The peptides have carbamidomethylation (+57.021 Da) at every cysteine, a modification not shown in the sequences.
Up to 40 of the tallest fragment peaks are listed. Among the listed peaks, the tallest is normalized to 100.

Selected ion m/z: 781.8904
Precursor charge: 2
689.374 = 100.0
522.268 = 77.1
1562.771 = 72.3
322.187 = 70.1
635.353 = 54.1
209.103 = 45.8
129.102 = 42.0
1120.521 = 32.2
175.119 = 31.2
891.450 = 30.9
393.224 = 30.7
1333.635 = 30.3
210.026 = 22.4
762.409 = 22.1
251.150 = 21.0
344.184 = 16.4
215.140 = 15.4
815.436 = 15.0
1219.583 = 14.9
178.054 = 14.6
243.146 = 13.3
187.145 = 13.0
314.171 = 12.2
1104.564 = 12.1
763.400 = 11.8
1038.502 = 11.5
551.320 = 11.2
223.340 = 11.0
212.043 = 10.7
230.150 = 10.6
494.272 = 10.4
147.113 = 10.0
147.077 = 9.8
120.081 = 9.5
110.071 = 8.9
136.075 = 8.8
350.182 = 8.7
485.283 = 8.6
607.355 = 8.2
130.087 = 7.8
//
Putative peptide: TKNDNVESLNSSVR (90%)
Mods: none | Precursor mass error: -2.2 ppm | Explained intensity: 23% | Backbone bonds with an ion: 6 of 13 | From protein: Large ribosomal subunit protein mL43 (MRPL51, Q06090) | Location: 113-126 | Taxon: Saccharomyces cerevisiae | Measured neutral mass: 1561.766 Da | Stretches of unproven order: T1-K2, N5-V6, S8-V13
Fragment assignments:
1562.771  precursor
175.119  y1
891.450  y8
1333.635  y12
762.409  y7
1219.583  y11
1104.564  y10
230.150  b2

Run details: The study covers Chlamydomonas reinhardtii and Saccharomyces cerevisiae. Conditions of this sample: material: cell lysate; medium: full medium with 2% glucose; extract: GFP-Trap co-immunoprecipitation, on-bead tryptic digest. The proteins were cleaved with trypsin. Data acquired on Q Exactive HF. These are deconvoluted peaks, so an ion of higher charge, the precursor included, can appear at its 1+ m/z.